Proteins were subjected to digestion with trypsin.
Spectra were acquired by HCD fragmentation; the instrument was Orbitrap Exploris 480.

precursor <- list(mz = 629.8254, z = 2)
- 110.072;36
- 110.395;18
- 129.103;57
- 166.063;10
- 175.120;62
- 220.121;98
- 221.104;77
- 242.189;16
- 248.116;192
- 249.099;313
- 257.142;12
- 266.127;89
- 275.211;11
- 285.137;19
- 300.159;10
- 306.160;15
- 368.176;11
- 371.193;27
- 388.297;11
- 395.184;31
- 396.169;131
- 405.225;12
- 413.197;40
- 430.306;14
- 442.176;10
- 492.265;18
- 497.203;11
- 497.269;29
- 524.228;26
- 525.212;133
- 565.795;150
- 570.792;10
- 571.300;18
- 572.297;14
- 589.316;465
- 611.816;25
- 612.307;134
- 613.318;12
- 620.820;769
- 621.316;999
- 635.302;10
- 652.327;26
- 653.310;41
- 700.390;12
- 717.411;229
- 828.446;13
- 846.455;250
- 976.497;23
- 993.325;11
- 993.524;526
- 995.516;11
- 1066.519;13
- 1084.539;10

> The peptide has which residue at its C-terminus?
Arginine, R.

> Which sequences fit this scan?
QHFEKPSVMR
Probability correct: 99%
Could also be: none close

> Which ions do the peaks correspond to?
110.072 = immonium H; 175.120 = y1; 248.116 = b2-H2O; 249.099 = b2-NH3; 257.142 = int HF-CO; 266.127 = b2; 285.137 = int HF; 306.160 = y2; 395.184 = b3-H2O; 396.169 = b3-NH3; 405.225 = y3; 413.197 = b3; 492.265 = y4; 497.269 = y8^2; 524.228 = b4-H2O; 525.212 = b4-NH3; 565.795 = y9^2; 571.300 = y5-H2O; 572.297 = y5-NH3; 589.316 = y5; 620.820 = prec-H2O^2; 621.316 = prec-NH3^2; 652.327 = b5-H2O; 653.310 = b5-NH3; 700.390 = y6-NH3; 717.411 = y6; 828.446 = y7-H2O; 846.455 = y7; 976.497 = y8-NH3; 993.524 = y8; 1066.519 = b9-H2O; 1084.539 = b9

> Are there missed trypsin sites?
None.

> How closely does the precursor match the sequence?
Against the calculated m/z of 629.8217, the error is +5.9 ppm.

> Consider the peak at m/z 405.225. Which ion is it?
m/z 405.225 is assigned as y3, that is, the last 3 residues (VMR), charge 1+.